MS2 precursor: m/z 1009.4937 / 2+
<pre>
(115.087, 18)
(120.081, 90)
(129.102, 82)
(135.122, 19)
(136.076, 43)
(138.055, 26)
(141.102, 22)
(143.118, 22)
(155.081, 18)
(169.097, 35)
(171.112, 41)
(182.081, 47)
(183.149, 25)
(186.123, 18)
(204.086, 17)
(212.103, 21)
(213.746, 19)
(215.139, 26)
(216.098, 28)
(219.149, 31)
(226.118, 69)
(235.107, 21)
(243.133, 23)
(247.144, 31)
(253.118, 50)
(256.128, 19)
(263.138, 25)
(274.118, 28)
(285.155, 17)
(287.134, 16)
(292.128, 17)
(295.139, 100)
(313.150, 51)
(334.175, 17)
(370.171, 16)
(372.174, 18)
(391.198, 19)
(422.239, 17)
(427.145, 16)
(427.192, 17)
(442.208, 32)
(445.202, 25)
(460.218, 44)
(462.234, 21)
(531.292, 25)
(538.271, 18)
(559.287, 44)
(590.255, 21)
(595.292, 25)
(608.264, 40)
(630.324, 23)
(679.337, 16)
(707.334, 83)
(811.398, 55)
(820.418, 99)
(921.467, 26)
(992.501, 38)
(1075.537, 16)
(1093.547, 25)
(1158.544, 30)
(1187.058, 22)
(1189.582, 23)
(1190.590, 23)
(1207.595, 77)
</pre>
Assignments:
* 182.081 = y1 +Y
* 253.118 = y2 +A
* 811.398 = y8
* 445.202 = b5
* 608.264 = b6 +Y
* 707.334 = b7 +V
* 820.418 = b8 +I
* 921.467 = b9 +T
* 992.501 = b10 +A
* 1093.547 = b11 +T
* 1207.595 = b12 +N
* 235.107 = y2-H2O
* 334.175 = y3-H2O
* 427.192 = b5-H2O
* 590.255 = b6-H2O
* 1075.537 = b11-H2O
* 538.271 = b11-H2O++
* 1189.582 = b12-H2O
* 595.292 = b12-H2O++
* 679.337 = b14-H2O++
* 141.102 = int PA-CO
* 143.118 = int VA-CO
* 169.097 = int PA
* 171.112 = int VA
* 186.123 = int GK
* 212.103 = int NP
* 215.139 = int IT
* 216.098 = int TN
* 219.149 = int FV-CO
* 226.118 = int PAG
* 247.144 = int FV
* 263.138 = int YV
* 274.118 = int GSF-H2O
* 287.134 = int ATN
* 292.128 = int GSF
* 295.139 = int TNP-H2O
* 313.150 = int TNP
* 391.198 = int GSFV
* 460.218 = int PAGSF
* 559.287 = int PAGSFV
* 120.081 = immonium F
* 136.076 = immonium Y
* 1190.590 = b12-H2O isotope
Peptide: SDGGKYVITATNPAGSFVAY (confidence 99%)
Molecular formula: C91H136N22O30 | Theoretical neutral mass: 2016.9793 Da | Mass error: -3.2 ppm | Bond coverage: 10 of 19 | From protein: Titin (Ttn, A2ASS6) | Residues: 20058-20077 | Protein's organism: Mus musculus | Measured neutral mass: 2016.973 Da | Termini: one end was not made by the enzyme | Order taken from the database: S1-K5, P13-V18

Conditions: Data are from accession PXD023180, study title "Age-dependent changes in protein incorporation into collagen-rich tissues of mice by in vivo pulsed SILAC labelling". The biological source of the sample is Mus musculus. Sample conditions: treatment: pulsed SILAC heavy lysine diet. Enzymatic digestion was performed using trypsin. Tandem mass spectra were obtained by HCD.